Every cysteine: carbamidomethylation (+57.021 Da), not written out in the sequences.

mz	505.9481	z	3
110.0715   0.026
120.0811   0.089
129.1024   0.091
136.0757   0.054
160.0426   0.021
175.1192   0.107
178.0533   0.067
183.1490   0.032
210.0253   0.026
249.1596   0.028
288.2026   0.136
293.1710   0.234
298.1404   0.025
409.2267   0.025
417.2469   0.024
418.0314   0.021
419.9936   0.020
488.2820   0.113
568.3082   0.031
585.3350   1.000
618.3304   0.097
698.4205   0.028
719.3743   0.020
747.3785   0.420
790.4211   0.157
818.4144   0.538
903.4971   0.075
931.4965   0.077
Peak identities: 175.1192 (y1 +R), 288.2026 (y2 +L), 417.2469 (y3 +E), 488.2820 (y4 +A), 585.3350 (y5 +P), 293.1710 (y5(2+)), 698.4205 (y6 +L), 618.3304 (b6), 747.3785 (b7 +E), 818.4144 (b8 +A), 931.4965 (b9 +L), 568.3082 (y5-NH3), 790.4211 (a8), 903.4971 (a9), 298.1404 (int(PAE)), 120.0811 (immonium F)
Candidate: RLFSGGEALPAELR
Certainty: 0.99
Modifications: none; Formula: C67H110N20O20; Calculated monoisotopic mass: 1514.8205 Da; Precursor mass error: +1.3 ppm; Explained intensity: 88%; Backbone bonds with an ion: 8 of 13; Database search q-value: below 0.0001; Protein's organism: Pseudomonas aeruginosa; Precursor neutral mass: 1514.822 Da

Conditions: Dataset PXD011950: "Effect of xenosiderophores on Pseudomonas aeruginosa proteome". In terms of species, the sample is from Pseudomonas aeruginosa PAO1. Recorded for this sample: strain: PAO1; material: cell lysate; medium: iron-starvation medium. Digest: trypsin. The spectra were recorded on Q Exactive.